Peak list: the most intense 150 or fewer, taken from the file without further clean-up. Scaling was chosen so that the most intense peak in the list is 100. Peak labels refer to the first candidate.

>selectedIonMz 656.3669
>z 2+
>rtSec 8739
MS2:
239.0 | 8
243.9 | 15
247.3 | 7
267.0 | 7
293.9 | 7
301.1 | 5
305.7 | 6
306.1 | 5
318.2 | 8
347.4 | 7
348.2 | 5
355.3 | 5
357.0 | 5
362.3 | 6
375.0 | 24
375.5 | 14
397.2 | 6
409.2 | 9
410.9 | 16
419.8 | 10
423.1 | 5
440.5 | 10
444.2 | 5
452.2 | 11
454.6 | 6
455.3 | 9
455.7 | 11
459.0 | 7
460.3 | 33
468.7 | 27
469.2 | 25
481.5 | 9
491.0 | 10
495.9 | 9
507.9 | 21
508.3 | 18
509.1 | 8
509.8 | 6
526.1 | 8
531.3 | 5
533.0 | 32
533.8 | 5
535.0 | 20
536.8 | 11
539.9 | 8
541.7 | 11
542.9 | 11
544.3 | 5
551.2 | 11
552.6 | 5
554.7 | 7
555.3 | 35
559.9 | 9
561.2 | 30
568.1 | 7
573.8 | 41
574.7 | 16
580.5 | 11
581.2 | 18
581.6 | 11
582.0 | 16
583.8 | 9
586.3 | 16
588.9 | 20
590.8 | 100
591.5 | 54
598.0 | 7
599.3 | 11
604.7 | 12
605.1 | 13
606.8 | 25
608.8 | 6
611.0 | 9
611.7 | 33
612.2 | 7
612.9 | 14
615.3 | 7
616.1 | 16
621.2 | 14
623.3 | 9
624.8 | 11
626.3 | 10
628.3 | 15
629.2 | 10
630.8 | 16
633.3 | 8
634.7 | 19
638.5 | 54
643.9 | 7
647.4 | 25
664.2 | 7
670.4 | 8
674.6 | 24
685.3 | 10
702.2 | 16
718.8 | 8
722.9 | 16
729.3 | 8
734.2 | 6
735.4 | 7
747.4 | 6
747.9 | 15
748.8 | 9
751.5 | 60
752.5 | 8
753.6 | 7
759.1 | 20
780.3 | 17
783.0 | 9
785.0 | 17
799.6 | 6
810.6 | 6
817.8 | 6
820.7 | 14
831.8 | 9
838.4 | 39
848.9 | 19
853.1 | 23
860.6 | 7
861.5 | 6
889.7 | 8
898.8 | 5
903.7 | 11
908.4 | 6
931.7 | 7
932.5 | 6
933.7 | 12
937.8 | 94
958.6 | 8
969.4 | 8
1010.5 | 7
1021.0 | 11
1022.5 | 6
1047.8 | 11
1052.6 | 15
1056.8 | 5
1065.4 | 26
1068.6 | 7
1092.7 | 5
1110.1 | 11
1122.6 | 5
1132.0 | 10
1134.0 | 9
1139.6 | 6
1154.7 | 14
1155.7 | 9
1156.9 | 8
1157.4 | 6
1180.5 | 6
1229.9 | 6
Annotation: 247.3 = y2, 375.0 = y3, 452.2 = b1, 544.3 = y5-17, 561.2 = y5, 638.5 = b2, 647.4 = prec-18(2+), 751.5 = b3, 752.5 = b3+i, 838.4 = b4, 1180.5 = b7
Plausible peptides:
* [+304.2071]-FWLSVQDL (0.98)
Modifications: a TMTpro tag on the N-terminus
Mass error: -0.2 ppm
Bond coverage: 7 of 7
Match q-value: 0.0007
Cleavage: one end was not made by the enzyme
Residues whose order the peaks leave open: none

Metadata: The sample was taken from Mus musculus. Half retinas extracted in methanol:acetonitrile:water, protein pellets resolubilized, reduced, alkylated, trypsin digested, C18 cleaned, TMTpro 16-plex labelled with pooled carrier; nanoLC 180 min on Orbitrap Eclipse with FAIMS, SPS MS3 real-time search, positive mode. Conditions of this sample: material: retina; mixed conditions: nine mouse strains at 4, 12 and 18 months, both sexes, plus pooled carrier channel. Cleavage enzyme: trypsin. Which instrument and fragmentation? Orbitrap Eclipse and CID. Fragment m/z values are accurate only to about 0.5.